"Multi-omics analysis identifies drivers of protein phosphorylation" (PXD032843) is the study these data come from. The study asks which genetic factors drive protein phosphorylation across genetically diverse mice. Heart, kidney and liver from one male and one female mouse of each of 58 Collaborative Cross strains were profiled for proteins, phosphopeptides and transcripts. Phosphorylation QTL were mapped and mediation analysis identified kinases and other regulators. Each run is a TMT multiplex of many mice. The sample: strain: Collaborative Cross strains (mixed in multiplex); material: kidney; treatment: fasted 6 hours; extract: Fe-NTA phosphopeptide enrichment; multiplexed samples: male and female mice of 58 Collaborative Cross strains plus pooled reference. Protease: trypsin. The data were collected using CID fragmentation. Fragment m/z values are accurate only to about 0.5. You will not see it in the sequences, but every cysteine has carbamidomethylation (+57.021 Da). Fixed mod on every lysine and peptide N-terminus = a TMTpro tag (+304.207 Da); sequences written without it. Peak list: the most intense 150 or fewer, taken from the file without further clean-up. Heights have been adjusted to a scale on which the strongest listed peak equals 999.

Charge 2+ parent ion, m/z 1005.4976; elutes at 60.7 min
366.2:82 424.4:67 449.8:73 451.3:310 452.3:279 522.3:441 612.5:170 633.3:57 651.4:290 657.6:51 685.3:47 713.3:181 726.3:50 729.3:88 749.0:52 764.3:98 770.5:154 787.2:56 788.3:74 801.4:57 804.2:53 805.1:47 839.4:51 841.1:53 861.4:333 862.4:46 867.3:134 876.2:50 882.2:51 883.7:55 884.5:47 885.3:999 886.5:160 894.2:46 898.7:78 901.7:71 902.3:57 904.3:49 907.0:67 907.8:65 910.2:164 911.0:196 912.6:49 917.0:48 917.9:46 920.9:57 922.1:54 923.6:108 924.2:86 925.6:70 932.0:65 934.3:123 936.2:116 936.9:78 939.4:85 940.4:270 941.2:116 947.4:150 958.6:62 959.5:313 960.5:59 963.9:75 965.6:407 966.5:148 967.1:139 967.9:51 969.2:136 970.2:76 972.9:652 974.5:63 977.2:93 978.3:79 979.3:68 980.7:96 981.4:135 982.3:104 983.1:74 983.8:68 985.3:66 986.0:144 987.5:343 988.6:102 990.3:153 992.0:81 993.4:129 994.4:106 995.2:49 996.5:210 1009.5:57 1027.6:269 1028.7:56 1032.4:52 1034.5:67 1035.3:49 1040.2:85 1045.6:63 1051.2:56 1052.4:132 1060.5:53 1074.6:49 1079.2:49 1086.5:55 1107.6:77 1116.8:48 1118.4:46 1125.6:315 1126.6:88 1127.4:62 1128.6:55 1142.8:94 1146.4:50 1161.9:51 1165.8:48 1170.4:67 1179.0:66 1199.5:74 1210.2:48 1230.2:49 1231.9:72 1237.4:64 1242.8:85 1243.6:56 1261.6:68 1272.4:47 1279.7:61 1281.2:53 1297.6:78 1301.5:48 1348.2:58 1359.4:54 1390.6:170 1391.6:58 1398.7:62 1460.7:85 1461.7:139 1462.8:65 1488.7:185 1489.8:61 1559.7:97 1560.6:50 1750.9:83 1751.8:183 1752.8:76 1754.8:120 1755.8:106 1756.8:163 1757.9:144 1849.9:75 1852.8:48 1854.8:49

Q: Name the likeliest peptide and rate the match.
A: FCTGDS[+79.9663]PPLEAK
Match confidence: 99%

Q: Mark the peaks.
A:
y1: 451.3
y2: 522.3
y3: 651.4
y5: 861.4
y6: 958.6
y7: 1125.6
y9: 1297.6
y10: 1398.7
b1: 452.3
b3: 713.3
b4: 770.5
b5: 885.3
b6: 1052.4
b10: 1488.7
b11: 1559.7
y7-H3PO4: 1027.6
y7-H2O: 1107.6
y9-H2O: 1279.7
y11-H3PO4: 1460.7
b5-H2O: 867.3
b6-H2O: 1034.5
b9-H3PO4: 1261.6
b10-H3PO4: 1390.6
b11-H3PO4: 1461.7
precursor-H2O^2: 996.5
y5 M+1: 862.4
b5 M+1: 886.5
y7-H3PO4 M+1: 1028.7
b6-H2O M+1: 1035.3
y7 M+1: 1126.6
b10-H3PO4 M+1: 1391.6
b11-H3PO4 M+1: 1462.8
b10 M+1: 1489.8
b11 M+1: 1560.6

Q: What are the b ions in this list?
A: b1, b3, b4, b5, b6, b10 and b11.